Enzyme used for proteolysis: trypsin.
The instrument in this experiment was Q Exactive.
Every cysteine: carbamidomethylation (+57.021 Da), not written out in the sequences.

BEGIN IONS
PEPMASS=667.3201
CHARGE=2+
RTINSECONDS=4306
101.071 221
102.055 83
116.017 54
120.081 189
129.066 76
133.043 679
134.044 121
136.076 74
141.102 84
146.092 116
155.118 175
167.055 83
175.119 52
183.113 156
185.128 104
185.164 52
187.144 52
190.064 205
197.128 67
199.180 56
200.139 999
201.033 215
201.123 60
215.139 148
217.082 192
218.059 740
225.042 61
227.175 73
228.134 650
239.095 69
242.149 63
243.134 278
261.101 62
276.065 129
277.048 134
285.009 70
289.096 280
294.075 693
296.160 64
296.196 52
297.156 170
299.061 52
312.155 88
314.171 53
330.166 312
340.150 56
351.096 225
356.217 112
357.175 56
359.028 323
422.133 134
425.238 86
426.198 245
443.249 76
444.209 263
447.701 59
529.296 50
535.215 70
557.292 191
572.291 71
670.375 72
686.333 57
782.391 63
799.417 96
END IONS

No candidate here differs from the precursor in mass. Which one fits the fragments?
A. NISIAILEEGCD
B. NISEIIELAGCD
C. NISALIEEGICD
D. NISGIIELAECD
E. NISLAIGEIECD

Candidate B, NISEIIELAGCD. b and y ions that find a matching peak: 4 for A, 10 for B, 3 for C, 3 for D and 3 for E.

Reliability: secure
Peak assignments: 200.139: a2, 294.075: y2, 133.043: imm(C(cam)), 228.134: b2, 330.166: int ISE, 289.096: int AGC, 444.209: b4, 426.198: b4-H2O, 351.096: y3, 557.292: b5, 297.156: b3-H2O, 422.133: y4, 276.065: y2-H2O, 134.044: y1, 356.217: int EII, 799.417: b7, 312.155: int ISE-H2O, 102.055: imm(E), 443.249: int ISEI, 670.375: b6, 535.215: y5, 296.160: int ELA-H2O, 242.149: int LAG, 782.391: b7-NH3, 314.171: int ELA, 529.296: a5